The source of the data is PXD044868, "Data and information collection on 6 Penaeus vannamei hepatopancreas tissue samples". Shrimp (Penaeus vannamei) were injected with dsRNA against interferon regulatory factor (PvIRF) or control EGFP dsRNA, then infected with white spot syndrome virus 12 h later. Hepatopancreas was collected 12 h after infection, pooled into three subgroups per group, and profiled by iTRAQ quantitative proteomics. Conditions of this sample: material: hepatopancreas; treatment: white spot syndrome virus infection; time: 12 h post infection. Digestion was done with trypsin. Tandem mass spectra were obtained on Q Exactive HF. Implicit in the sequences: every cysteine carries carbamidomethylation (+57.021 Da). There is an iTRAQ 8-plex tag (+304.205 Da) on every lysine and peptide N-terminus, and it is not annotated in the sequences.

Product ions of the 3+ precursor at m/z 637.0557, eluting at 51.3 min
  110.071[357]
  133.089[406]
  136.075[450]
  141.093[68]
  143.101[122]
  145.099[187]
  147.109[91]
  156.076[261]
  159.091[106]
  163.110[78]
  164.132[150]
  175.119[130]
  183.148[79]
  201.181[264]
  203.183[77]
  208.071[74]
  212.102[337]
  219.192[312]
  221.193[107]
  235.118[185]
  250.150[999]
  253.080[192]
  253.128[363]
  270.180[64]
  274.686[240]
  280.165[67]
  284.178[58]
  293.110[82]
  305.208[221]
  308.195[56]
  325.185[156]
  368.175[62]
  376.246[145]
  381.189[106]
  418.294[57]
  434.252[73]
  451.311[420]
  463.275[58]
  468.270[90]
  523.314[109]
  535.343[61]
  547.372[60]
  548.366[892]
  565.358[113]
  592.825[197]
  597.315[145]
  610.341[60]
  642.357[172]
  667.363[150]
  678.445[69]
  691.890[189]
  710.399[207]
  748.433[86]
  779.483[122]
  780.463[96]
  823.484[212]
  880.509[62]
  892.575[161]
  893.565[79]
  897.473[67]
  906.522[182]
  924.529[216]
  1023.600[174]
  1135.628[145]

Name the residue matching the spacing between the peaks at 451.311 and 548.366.
Gap 97.055: proline (P), residue mass 97.053.

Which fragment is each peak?
imm Y	136.075
y2^2	274.686
int. PNI	325.185
y1	451.311
b1	468.270
y2	548.366
b2	597.315
b3	710.399
b4	823.484
b5-H2O	906.522
b5	924.529
b7	1135.628

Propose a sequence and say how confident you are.
YELLTPNIIPK
Assignment confidence: secure, 99%